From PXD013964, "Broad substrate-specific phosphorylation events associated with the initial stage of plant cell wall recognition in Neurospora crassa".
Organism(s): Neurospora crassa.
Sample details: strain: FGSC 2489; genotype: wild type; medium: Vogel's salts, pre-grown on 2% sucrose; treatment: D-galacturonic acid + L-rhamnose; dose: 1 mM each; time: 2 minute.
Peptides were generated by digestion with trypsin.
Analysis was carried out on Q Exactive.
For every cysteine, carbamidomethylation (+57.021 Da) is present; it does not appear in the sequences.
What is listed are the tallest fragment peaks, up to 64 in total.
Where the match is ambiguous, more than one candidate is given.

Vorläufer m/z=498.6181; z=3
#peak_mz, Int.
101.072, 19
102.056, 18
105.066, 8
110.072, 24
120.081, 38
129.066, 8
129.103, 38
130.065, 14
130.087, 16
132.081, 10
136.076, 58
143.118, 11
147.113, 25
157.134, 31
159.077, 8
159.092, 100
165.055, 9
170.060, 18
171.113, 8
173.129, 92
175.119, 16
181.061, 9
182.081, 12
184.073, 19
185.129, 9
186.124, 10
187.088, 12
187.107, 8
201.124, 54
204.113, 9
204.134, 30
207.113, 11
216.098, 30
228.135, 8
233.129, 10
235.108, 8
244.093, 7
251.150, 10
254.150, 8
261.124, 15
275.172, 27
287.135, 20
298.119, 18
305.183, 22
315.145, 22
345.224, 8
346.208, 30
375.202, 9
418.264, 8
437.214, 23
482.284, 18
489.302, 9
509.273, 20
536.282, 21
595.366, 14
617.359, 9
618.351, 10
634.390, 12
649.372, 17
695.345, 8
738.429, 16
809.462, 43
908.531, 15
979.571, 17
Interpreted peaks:
y2-NH3	201.12
y1-H2O	129.10
y1	147.11
imm. H	110.07
b4	437.21
y3	305.18
b5	536.28
imm. E	102.06
b6	649.37
y1-NH3	130.09
y6	618.35
y5	489.30
y4	418.26
a2	159.08
Potential peptides:
1. DAIHVLINEAISAK, probability 99%
Calculated monoisotopic mass: 1492.8249 Da
Precursor error: +5.0 ppm
Bonds covered: 8 of 13
Source protein: Coatomer subunit delta (NCU00493, Q7RWT5)
Position in protein: 274-287
Precursor neutral mass: 1492.832 Da
Order taken from the database: D1-H4, I7-N8, S12-A13